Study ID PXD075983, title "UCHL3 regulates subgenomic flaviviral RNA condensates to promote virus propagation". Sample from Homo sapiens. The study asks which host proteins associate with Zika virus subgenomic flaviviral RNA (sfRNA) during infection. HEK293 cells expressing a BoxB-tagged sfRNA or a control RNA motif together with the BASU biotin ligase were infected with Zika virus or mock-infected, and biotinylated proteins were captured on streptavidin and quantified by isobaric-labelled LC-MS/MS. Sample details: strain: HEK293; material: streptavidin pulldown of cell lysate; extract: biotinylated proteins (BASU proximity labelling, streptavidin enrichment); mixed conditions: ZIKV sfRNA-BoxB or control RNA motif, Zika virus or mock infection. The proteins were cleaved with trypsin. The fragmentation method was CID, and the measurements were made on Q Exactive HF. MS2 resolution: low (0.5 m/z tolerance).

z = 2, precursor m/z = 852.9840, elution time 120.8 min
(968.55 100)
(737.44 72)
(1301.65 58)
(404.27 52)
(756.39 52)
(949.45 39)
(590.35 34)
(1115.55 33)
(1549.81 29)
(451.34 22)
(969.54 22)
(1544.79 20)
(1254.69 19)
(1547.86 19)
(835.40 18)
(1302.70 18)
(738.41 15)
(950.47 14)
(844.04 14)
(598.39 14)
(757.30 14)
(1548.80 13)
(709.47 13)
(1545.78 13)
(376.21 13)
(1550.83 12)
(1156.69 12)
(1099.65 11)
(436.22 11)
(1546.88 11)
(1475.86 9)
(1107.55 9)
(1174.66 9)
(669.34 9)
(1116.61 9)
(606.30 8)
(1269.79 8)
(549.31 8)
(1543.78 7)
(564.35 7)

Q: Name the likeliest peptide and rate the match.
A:
- (+304.21)-VWFPDSAFK(+304.21) [near certain]

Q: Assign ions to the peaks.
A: 376.21 a1, 404.27 b1, 436.22 y5^2, 451.34 y1, 549.31 y7-18^2, 590.35 b2, 598.39 y2, 669.34 y3, 709.47 a3, 737.44 b3, 756.39 y4, 757.30 y4 iso1, 844.04 parent-18^2, 949.45 b5, 950.47 b5 iso1, 968.55 y6, 969.54 y6 iso1, 1107.55 b7, 1115.55 y7, 1116.61 y7 iso1, 1254.69 b8, 1301.65 y8, 1302.70 y8 iso1

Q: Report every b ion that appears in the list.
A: b1, b2, b3, b5, b7 and b8.

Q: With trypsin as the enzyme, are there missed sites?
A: No, none.

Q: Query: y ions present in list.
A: y1, y2, y3, y4, y5, y6, y7 and y8.